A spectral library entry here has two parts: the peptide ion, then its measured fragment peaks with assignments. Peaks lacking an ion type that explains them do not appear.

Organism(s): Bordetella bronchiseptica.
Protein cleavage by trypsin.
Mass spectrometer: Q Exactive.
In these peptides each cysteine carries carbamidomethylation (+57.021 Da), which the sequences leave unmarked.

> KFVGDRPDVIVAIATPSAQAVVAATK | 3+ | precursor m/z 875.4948
101.071: 15.23 [imm Q]; 120.081: 45.80 [imm F]; 129.102: 77.20 [y1-H2O]; 130.086: 11.75 [y1-NH3]; 147.113: 21.26 [y1];
157.097: 8.25 [internal-VG]; 157.133: 16.53 [internal-AI-CO]; 171.113: 15.50 [internal-VA]; 173.092: 9.72 [internal-AT]; 185.092: 13.43 [internal-PS];
185.128: 19.10 [internal-AI]; 185.164: 8.49 [internal-VI-CO]; 200.102: 7.03 [internal-AQ]; 213.159: 9.34 [internal-VI]; 238.118: 8.61 [internal-PSA-H2O];
242.149: 7.43 [internal-VAA]; 248.159: 11.13 [y2]; 256.129: 6.88 [internal-PSA]; 256.165: 6.40 [internal-AIA]; 276.171: 6.53 [b2];
319.196: 9.88 [y3]; 384.187: 22.67 [internal-PSAQ]; 390.234: 21.79 [y4]; 455.224: 25.66 [internal-PSAQA]; 458.238: 15.59 [b8^2+];
489.303: 26.17 [y5]; 507.772: 19.86 [b9^2+]; 521.797: 31.37 [y11^2+]; 554.293: 26.25 [internal-PSAQAV]; 564.315: 47.09 [b10^2+];
572.322: 8.36 [y12^2+]; 588.370: 12.98 [y6]; 613.847: 54.39 [b11^2+]; 649.366: 100.00 [b12^2+]; 659.410: 14.37 [y7];
705.908: 22.51 [b13^2+]; 741.428: 11.58 [b14^2+]; 858.504: 11.96 [y9]; 915.468: 12.35 [b8]; 945.535: 20.37 [y10];
1014.538: 15.94 [b9]; 1024.582: 6.20 [y11-H2O]; 1042.587: 89.50 [y11]; 1125.630: 11.32 [y23^2+]; 1127.622: 20.45 [b10];
1143.637: 28.47 [y12]; 1214.675: 25.81 [y13]; 1226.693: 10.64 [b11]; 1269.735: 7.03 [a12]; 1297.727: 34.25 [b12];
1410.814: 7.79 [b13]
Match probability: 99%

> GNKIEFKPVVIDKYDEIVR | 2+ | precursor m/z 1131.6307
112.088: 3.92 [imm R-NH3]; 120.081: 6.01 [imm F]; 158.093: 4.05 [y1-NH3]; 175.119: 16.27 [y1]; 197.130: 6.73 [internal-PV];
243.134: 7.98 [internal-IE]; 276.170: 10.01 [internal-FK]; 282.157: 14.10 [b3-H2O]; 283.140: 15.75 [b3-NH3]; 300.167: 15.28 [b3];
371.230: 5.54 [internal-KIE]; 387.271: 4.39 [y3]; 395.239: 18.49 [b4-H2O]; 396.228: 4.94 [b4-NH3]; 413.252: 33.72 [b4];
516.314: 21.46 [y4]; 542.295: 30.40 [b5]; 689.363: 22.00 [b6]; 794.404: 7.89 [y6]; 817.459: 17.68 [b7];
922.499: 21.50 [y7]; 1150.616: 7.50 [y9]; 1249.677: 11.97 [y10]; 1445.804: 100.00 [y12]; 1573.896: 14.14 [y13];
1720.944: 13.81 [y14]
Match probability: 99%